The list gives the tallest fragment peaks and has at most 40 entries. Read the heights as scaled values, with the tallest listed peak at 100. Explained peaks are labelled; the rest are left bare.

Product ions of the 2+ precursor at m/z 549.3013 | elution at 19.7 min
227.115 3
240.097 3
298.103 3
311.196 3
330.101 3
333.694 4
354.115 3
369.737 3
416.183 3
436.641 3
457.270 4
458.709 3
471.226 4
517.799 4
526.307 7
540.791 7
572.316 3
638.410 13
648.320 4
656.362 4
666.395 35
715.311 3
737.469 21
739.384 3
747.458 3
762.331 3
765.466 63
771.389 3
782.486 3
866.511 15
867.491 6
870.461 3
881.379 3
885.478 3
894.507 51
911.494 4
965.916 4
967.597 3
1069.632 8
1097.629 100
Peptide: unidentified
Neutral mass: 1096.588 Da

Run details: Source organism: Sus scrofa domesticus. Digestion: trypsin. The mass spectrometer used for acquisition was timsTOF HT.